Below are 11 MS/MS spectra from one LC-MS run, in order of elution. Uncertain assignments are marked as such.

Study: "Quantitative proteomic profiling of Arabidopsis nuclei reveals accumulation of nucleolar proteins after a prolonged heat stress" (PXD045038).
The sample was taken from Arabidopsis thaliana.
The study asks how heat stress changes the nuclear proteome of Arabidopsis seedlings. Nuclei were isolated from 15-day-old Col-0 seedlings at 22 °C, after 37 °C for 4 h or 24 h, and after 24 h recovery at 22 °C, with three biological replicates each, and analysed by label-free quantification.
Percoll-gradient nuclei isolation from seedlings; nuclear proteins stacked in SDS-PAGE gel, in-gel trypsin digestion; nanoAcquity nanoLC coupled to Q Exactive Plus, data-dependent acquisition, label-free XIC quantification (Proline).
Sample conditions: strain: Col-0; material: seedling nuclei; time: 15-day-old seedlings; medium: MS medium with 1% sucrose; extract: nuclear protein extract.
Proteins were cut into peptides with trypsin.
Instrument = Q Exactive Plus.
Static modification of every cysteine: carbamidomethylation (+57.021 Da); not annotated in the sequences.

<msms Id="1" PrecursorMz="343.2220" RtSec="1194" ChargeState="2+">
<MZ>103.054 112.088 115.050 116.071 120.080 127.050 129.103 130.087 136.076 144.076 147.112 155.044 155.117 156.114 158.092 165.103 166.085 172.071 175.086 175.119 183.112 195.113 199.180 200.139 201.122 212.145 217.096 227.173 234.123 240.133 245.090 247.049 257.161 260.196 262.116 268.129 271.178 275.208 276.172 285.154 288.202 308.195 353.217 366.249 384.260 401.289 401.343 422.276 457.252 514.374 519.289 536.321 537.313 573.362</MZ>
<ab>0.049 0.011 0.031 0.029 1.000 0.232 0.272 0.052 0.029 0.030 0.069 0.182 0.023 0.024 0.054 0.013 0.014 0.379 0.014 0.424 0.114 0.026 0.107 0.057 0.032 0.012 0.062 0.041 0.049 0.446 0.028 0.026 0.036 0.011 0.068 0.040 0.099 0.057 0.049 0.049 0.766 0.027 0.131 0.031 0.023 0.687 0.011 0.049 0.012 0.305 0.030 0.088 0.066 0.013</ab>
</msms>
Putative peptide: GGGLLIR
How sure: 45%
Other candidates: GGGIIIR [45%]
These differ only by I and L, which have the same mass.
Peak assignments (top candidate): y_1 175.119; y_2 288.202; y_3 401.289; y_4 514.374; b_2 115.050; b_3 172.071; b_4 285.154; y_1-NH3 158.092; y_2-NH3 271.178; y_3-NH3 384.260; a_3 144.076; a_4 257.161; imm(R-NH3) 112.088

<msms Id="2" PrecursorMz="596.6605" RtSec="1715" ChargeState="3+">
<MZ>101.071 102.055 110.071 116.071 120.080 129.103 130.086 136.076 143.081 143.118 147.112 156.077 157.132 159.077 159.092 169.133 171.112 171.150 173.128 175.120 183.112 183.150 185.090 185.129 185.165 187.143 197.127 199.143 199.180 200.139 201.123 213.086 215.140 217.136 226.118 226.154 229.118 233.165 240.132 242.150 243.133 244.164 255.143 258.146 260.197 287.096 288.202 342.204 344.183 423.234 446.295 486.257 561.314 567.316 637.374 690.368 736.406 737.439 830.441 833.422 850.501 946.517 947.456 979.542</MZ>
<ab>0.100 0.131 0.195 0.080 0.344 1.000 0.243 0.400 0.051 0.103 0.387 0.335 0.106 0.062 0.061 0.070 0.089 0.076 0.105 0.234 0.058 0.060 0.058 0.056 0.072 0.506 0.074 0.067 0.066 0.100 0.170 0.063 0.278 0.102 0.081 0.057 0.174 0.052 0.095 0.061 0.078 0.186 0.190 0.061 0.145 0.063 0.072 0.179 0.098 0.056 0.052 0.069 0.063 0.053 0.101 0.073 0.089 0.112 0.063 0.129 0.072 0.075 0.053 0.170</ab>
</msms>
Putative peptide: KEEVKVEIE(me)EDSVLK
How sure: 85%
Other candidates: anything else [15%]
Mods: methylation on E9
Share of listed intensity explained: 36%
Protein match: 17.6 kDa class I heat shock protein 2 (HSP17.6B, Q9ZW31)
Protein positions: 68-82
Protein's organism: Arabidopsis thaliana
Order taken from the database: E3-V4, K5-E7, S12-V13
Peak assignments: y_1 147.112; y_2 260.197; y_4 446.295; y_5 561.314; y_6 690.368; y_7 833.422; y_8 946.517; y_14²⁺ 830.441; b_2 258.146; b_4 486.257; y_1-H2O 129.103; y_1-NH3 130.086; y_4-NH3²⁺ 215.140; b_2-H2O 240.132; b_3-H2O²⁺ 185.090; internal VEI 342.204; imm(E) 102.055

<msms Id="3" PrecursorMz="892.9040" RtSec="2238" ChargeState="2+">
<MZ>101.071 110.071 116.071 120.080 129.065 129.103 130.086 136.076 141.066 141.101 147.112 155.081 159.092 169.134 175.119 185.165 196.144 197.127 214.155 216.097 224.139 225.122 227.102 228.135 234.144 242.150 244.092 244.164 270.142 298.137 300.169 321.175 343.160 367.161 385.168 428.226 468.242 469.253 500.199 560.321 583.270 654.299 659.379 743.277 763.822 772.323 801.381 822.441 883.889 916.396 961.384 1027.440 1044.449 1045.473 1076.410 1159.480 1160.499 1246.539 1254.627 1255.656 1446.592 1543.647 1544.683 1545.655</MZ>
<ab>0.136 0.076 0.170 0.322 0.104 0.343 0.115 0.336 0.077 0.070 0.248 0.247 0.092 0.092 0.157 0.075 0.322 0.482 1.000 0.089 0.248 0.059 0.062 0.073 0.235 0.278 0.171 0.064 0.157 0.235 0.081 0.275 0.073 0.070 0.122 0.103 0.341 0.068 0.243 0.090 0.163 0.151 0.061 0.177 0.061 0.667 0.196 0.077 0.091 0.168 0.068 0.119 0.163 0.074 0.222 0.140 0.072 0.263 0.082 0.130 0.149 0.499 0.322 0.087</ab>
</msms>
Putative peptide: QLPGE(me)SDQDFADFSSK
How sure: 85%
Other candidates: anything else [15%]
Mods: methylation on E5
Share of listed intensity explained: 64%
Order taken from the database: Q1-L2, G4-E5
Peak assignments: y_1 147.112; y_2 234.144; y_3 321.175; y_4 468.242; y_5 583.270; y_6 654.299; y_7 801.381; y_8 916.396; y_9 1044.449; y_10 1159.480; y_11 1246.539; y_13 1446.592; y_14 1543.647; y_14²⁺ 772.323; b_2 242.150; y_1-H2O 129.103; y_1-NH3 130.086; y_9-NH3 1027.440; y_14-NH3²⁺ 763.822; b_2-H2O 224.139; b_2-NH3 225.122; a_1 101.071; a_2 214.155; p-H2O²⁺ 883.889; internal PG 155.081; internal DQ-CO 216.097; internal DQ 244.092; internal PGE(me) 298.137; internal PGE(me)S 385.168; internal PGE(me)SD 500.199; imm(F) 120.080

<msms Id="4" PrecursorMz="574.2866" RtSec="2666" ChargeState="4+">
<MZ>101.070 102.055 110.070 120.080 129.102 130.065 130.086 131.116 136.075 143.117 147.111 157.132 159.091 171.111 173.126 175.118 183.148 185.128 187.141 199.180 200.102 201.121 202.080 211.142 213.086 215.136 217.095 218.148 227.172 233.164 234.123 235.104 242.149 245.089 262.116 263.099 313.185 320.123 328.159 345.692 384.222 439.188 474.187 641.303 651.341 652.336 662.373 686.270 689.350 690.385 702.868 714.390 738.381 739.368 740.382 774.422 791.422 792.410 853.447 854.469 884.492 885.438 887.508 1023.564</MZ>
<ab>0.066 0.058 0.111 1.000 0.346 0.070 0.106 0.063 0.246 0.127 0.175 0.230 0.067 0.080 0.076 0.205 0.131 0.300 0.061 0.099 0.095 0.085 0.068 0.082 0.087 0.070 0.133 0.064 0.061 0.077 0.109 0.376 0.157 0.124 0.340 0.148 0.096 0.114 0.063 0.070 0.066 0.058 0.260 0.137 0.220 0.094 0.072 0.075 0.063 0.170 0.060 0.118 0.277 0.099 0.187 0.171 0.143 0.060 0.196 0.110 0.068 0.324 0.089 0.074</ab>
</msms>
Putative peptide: SRDDPN(deam)GKFSDGLITPDFLAK
How sure: 85%
Other candidates: anything else [15%]
Mods: deamidation on N6
Share of listed intensity explained: 29%
Order taken from the database: S1-D4, P5-N6, G7-I14, P16-L19
Peak assignments: y_1 147.111; y_2 218.148; y_6 690.385; y_6²⁺ 345.692; y_7 791.422; b_4 474.187; b_6 686.270; y_1-H2O 129.102; y_1-NH3 130.086; y_2-NH3 201.121; y_16-H2O²⁺ 853.447; imm(F) 120.080

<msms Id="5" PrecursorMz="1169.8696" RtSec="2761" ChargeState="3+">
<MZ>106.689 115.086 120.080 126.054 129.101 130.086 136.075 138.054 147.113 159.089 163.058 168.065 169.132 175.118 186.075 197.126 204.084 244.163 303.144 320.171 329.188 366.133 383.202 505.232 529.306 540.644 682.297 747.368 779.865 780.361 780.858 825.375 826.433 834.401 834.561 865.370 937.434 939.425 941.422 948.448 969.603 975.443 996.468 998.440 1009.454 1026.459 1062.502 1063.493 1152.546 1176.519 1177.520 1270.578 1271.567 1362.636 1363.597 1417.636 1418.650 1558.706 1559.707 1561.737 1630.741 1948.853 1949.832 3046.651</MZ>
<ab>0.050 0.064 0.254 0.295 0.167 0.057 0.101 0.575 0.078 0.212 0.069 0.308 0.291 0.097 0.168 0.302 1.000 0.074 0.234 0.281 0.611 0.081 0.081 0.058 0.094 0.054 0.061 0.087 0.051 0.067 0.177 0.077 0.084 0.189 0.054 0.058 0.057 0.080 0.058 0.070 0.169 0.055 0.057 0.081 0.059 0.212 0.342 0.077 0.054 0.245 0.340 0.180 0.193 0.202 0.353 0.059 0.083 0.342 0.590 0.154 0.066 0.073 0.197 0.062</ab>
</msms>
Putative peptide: YRPASSYNSPFFTTNSGAPVWN(deam)NNSSMTVGPR
How sure: 75%
Other candidates: YRPASSYNSPFFTTNSGAPVWNN(deam)NSSMTVGPR [20%]
These differ only in where the modification sits.
Peak assignments (top candidate): y_1 175.118; y_3 329.188; y_5 529.306; y_7 747.368; y_8 834.401; y_9 948.448; y_10 1062.502; y_11 1177.520; y_12 1363.597; y_12²⁺ 682.297; y_14 1559.707; y_14²⁺ 780.361; y_15 1630.741; b_2 320.171; b_7 825.375; b_8 939.425; b_9 1026.459; b_11 1270.578; b_12 1417.636; b_18 1948.853; b_2-NH3 303.144; b_9-NH3 1009.454; b_9-NH3²⁺ 505.232; b_23-H2O²⁺ 1271.567; internal PV-CO 169.132; internal PV 197.126; internal PVW 383.202; imm(F) 120.080; imm(Y) 136.075; imm(W) 159.089; b_12 iso1 1418.650

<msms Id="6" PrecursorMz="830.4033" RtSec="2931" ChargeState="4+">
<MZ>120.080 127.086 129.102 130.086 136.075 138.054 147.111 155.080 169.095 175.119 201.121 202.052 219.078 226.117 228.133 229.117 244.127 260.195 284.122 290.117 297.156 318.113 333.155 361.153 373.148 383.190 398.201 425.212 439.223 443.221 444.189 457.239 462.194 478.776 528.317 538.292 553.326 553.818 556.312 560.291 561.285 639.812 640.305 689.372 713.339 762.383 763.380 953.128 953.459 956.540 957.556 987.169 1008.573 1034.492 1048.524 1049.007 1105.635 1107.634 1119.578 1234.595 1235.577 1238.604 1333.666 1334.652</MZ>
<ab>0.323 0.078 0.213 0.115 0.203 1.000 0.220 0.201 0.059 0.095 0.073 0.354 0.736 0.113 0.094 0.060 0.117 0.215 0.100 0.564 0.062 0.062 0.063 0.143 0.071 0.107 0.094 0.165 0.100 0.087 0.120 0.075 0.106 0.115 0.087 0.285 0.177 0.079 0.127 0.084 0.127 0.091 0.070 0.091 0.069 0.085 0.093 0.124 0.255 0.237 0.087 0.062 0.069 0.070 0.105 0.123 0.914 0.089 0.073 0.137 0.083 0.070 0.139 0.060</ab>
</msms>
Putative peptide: AM(ox)AATPADVIEHPNAYAFVVDM(diox)PGIKGDEIK
How sure: 40%
Other candidates: anything else [60%]
Peak assignments: y_1 147.111; y_2 260.195; y_5 561.285; y_6 689.372; y_9 956.540; y_9²⁺ 478.776; y_10 1119.578; y_10²⁺ 560.291; y_11 1234.595; y_12 1333.666; y_19²⁺ 1048.524; y_26³⁺ 953.128; b_2 219.078; b_3 290.117; b_4 361.153; b_5 462.194; y_1-H2O 129.102; y_1-NH3 130.086; y_4-NH3²⁺ 244.127; b_2-CH4SO 155.080; b_3-CH4SO 226.117; b_4-CH4SO 297.156; b_5-CH4SO 398.201; b_5-H2O 444.189; b_20-NH3²⁺ 1034.492; internal PAD 284.122; internal M(diox)PG 318.113; internal PADV 383.190; imm(F) 120.080; imm(Y) 136.075; y_26³⁺ iso1 953.459

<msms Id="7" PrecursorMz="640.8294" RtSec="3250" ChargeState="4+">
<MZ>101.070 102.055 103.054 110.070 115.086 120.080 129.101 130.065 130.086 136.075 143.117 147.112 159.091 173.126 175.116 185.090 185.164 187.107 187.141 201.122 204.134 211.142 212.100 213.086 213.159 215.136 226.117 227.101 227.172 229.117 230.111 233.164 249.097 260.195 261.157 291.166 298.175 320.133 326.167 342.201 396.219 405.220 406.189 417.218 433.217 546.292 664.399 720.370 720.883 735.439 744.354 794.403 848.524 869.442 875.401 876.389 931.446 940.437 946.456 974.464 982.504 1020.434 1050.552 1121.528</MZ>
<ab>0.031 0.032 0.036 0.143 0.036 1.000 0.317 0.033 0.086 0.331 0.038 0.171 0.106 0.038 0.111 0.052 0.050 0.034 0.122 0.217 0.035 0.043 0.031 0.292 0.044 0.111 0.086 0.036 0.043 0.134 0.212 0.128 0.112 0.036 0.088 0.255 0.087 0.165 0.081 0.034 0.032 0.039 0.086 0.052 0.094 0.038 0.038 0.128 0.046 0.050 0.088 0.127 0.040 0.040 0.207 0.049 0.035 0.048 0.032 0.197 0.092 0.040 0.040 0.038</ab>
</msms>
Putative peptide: TLNRGDSMVFPQGLLHFQLN(deam)SGK
How sure: 98%
Mods: deamidation on N20
Share of listed intensity explained: 55%
Order taken from the database: T1-L2, N3-S7, P11-L15, F17-L19
Peak assignments: y_1 147.112; y_2 204.134; y_3 291.166; y_4 406.189; y_7 794.403; y_8 931.446; y_13²⁺ 720.370; b_2 215.136; b_7 744.354; b_8 875.401; b_9 974.464; b_10 1121.528; y_1-H2O 129.101; y_1-NH3 130.086; y_2-NH3 187.107; a_2 187.141; internal LN(deam)-CO 201.122; internal PQ 226.117; internal LL 227.172; internal LN(deam) 229.117; internal PQGL 396.219; imm(Q) 101.070; imm(H) 110.070; imm(F) 120.080

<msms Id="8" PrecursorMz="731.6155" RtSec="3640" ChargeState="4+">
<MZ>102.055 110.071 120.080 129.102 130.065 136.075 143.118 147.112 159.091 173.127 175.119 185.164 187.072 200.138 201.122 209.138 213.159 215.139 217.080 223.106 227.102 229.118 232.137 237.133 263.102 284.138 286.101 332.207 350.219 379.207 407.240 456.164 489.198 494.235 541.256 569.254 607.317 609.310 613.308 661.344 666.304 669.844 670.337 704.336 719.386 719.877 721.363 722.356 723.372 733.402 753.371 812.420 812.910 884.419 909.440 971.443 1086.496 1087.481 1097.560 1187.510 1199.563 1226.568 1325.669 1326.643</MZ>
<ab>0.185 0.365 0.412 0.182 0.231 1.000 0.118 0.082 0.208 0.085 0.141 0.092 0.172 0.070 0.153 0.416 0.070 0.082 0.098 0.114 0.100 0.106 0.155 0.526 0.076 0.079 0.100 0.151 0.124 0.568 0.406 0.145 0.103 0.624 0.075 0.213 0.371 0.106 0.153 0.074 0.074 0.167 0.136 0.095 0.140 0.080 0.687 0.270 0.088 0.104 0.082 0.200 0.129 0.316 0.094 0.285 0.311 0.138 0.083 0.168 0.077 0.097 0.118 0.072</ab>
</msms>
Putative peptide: HVLGW(ox)KPEFDLVEGLTDSYNLDFGR
How sure: 75%
Other candidates: anything else [25%]
Peak assignments: y_1 175.119; y_2 232.137; y_3 379.207; y_4 494.235; y_5 607.317; y_6 721.363; y_7 884.419; y_8 971.443; y_9 1086.496; y_10 1187.510; b_2 237.133; b_3 350.219; b_4 407.240; b_5 609.310; b_10²⁺ 613.308; b_11²⁺ 669.844; b_12²⁺ 719.386; b_14²⁺ 812.420; y_6-NH3 704.336; b_3-H2O 332.207; b_11-NH3²⁺ 661.344; a_2 209.138; internal VL-CO 185.164; internal EG 187.072; internal DL-CO 201.122; internal VL 213.159; internal LT 215.139; internal TD 217.080; internal PE 227.102; internal DL 229.118; internal FD 263.102; internal PEFD 489.198; imm(E) 102.055; imm(H) 110.071; imm(F) 120.080; imm(Y) 136.075; imm(W) 159.091

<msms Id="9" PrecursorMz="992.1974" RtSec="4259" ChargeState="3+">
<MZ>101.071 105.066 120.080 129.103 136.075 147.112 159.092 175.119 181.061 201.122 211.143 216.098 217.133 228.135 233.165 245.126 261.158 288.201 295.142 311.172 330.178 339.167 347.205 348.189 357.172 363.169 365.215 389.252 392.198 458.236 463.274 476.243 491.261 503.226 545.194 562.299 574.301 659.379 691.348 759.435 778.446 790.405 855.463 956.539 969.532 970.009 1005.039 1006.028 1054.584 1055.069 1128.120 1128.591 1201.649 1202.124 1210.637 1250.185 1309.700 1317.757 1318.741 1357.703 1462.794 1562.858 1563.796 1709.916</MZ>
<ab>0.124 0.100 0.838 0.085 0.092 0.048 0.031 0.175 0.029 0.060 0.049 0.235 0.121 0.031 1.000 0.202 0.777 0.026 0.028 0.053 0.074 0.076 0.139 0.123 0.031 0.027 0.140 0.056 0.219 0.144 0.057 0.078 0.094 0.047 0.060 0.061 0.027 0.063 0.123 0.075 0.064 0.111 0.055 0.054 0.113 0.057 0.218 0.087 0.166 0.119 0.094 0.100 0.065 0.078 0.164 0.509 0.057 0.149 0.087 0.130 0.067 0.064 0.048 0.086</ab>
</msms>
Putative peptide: FLSQPFFVAEVFTGSPGK(me)YVGLAETIR
How sure: 75%
Other candidates: FLSQPFFVAEVFTGSPGKYVGLAE(me)TIR [10%]; anything else [15%]
These differ only in where the modification sits.
Protein match: ATP synthase subunit beta, chloroplastic (atpB, P19366)
Protein positions: 430-456
Protein's organism: Arabidopsis thaliana
Peak assignments (top candidate): y_1 175.119; y_2 288.201; y_3 389.252; y_7 759.435; y_12 1317.757; y_12²⁺ 659.379; y_15 1562.858; y_16 1709.916; y_16²⁺ 855.463; y_18²⁺ 969.532; y_19²⁺ 1005.039; y_20²⁺ 1054.584; y_21²⁺ 1128.120; y_22²⁺ 1201.649; y_23²⁺ 1250.185; y_25²⁺ 1357.703; b_2 261.158; b_3 348.189; b_4 476.243; b_3-H2O 330.178; b_4-H2O 458.236; b_21-NH3²⁺ 1128.591; a_2 233.165; internal LS 201.122; internal SQ 216.098; internal PF-CO 217.133; internal PF 245.126; internal FF 295.142; internal PFF 392.198; internal PFFV 491.261; internal PFFVA 562.299; internal PFFVAE 691.348; imm(Q) 101.071; imm(F) 120.080; imm(Y) 136.075

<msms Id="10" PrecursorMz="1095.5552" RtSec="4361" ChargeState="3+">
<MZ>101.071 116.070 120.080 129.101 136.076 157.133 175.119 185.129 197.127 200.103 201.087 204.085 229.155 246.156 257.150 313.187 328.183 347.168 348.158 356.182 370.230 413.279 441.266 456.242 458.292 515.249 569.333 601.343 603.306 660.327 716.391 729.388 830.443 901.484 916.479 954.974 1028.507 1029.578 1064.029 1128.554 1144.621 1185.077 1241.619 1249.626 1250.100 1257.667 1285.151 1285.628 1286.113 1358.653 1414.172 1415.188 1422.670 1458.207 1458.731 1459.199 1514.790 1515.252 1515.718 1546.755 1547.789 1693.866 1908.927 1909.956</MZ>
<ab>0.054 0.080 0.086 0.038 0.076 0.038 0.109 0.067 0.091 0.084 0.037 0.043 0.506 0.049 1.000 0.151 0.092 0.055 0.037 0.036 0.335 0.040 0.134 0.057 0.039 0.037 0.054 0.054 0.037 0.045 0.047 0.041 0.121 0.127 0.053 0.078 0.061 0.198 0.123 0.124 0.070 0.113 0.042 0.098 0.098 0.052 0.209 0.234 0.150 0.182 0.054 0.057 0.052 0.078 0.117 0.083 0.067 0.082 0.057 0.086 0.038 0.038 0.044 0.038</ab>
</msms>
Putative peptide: LE(me)LAQFAELEAFSQFSSDLDKATQNQLAR
How sure: 90%
Mods: methylation on E2
Share of listed intensity explained: 74%
Protein match: ATP synthase subunit alpha, chloroplastic (atpA, P56757)
Protein positions: 385-413
Protein's organism: Arabidopsis thaliana
Order taken from the database: L1-E2, S13-Q14, S16-D18, D20-K21, N25-L27
Peak assignments: y_1 175.119; y_2 246.156; y_5 601.343; y_6 729.388; y_7 830.443; y_8 901.484; y_10 1144.621; y_11 1257.667; y_14 1546.755; y_15 1693.866; y_17 1908.927; y_17²⁺ 954.974; y_18²⁺ 1028.507; y_19²⁺ 1064.029; y_20²⁺ 1128.554; y_21²⁺ 1185.077; y_22²⁺ 1249.626; y_23²⁺ 1285.151; y_24²⁺ 1358.653; y_25²⁺ 1422.670; y_26²⁺ 1458.207; b_2 257.150; b_3 370.230; b_4 441.266; b_5 569.333; b_6 716.391; b_8 916.479; b_9 1029.578; y_25-NH3²⁺ 1414.172; a_2 229.155; a_4 413.279; internal LA-CO 157.133; internal LA 185.129; internal AQ 200.103; internal AE 201.087; internal LAQ 313.187; internal AQF 347.168; internal E(me)LAQ 456.242; imm(Q) 101.071; imm(F) 120.080

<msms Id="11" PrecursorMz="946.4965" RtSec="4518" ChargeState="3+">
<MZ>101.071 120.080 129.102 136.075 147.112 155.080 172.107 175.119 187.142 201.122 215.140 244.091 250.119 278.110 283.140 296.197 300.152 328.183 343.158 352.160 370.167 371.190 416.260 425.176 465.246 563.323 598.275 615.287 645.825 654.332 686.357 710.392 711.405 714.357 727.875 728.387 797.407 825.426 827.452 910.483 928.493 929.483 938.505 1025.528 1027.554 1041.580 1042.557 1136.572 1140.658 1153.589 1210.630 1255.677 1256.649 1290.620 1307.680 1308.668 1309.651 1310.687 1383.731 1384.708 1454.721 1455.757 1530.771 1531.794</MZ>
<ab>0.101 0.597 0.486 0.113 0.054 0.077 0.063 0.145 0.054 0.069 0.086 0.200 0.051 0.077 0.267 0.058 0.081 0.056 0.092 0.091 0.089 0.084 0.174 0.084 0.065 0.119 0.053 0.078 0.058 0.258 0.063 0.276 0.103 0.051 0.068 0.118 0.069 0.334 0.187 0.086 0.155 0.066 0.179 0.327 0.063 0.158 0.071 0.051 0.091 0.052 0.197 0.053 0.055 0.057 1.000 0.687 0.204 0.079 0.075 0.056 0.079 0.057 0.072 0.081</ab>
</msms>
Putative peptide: none found